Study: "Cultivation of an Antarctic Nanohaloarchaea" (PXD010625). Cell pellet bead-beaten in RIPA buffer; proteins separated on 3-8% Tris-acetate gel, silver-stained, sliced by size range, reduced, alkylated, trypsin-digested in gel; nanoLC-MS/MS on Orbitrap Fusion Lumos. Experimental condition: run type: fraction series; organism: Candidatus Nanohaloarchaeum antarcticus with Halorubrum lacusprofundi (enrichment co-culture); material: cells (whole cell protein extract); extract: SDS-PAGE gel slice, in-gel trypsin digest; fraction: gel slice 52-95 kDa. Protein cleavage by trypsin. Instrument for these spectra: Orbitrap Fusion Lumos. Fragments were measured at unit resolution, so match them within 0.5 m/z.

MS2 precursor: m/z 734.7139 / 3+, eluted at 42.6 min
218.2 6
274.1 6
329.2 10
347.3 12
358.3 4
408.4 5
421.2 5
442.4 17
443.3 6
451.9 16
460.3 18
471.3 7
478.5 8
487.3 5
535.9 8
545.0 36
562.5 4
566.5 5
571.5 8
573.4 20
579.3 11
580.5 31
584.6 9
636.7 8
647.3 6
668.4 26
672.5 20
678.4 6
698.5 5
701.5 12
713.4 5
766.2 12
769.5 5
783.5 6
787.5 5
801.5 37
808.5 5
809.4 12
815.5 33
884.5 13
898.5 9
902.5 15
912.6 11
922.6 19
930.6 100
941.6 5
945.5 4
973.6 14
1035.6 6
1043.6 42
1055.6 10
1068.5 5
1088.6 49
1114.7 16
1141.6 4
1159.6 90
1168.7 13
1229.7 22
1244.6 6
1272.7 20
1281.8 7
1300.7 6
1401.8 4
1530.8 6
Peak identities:
218.2  y2
329.2  b3
347.3  y3
408.4  b7++
451.9  b8++
460.3  y4
487.3  b9++
535.9  b10-H2O++
545.0  b10++
571.5  b11-H2O++
573.4  y5
580.5  b11++
636.7  b12++
668.4  b6
672.5  y6
701.5  b13++
766.2  b14++
783.5  y7-H2O
787.5  a7
801.5  y7
815.5  b15++ or b7
884.5  b8-H2O
902.5  b8
912.6  y8-H2O
930.6  y8
945.5  a9
973.6  b9
1043.6  y9
1088.6  b10
1114.7  y10
1141.6  b11-H2O
1159.6  b11
1229.7  y11
1272.7  b12
1300.7  y12
1401.8  b13
1530.8  b14
Sequences that fit: {"DGRLPEFSADAIEEVILEAK": "near certain"}
Mods: none
Chemical formula: C97H156N24O34
Monoisotopic mass: 2201.1216 Da
Bonds covered: 14 of 19
Measured neutral mass: 2201.120 Da
Stretches of unproven order: D1-R3, L4-E6, A19-K20